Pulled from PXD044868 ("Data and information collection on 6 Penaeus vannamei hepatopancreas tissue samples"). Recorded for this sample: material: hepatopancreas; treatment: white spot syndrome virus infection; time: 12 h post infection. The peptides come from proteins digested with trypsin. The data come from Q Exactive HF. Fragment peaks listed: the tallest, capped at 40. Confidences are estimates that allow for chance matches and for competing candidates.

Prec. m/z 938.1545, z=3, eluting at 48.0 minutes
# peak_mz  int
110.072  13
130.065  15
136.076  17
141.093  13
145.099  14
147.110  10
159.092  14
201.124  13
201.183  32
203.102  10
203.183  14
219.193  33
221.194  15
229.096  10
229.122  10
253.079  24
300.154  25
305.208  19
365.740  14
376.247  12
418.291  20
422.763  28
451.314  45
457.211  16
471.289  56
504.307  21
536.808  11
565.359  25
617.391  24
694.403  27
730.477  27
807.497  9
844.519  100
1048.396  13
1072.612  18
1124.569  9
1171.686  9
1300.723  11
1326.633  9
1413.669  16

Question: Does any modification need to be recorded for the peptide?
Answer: Modified: yes (an iTRAQ 8-plex tag on the N-terminus and an iTRAQ 8-plex tag on K20).

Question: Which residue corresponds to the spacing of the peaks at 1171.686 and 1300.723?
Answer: The residue mass of glutamate (E) is 129.043, which matches the gap of 129.037.

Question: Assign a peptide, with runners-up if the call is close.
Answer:
#1 [iTRAQ8plex]-AQILNPMVEVSSDSDDIENK[iTRAQ8plex] 0.99

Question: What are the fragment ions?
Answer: 451.314 [y1], 565.359 [y2], 694.403 [y3], 807.497 [y4], 1124.569 [y7], 1326.633 [y9], 1413.669 [y10], 376.247 [b1], 504.307 [b2], 617.391 [b3], 730.477 [b4], 844.519 [b5], 1072.612 [b7], 1171.686 [b8], 1300.723 [b9], 457.211 [int PMVE]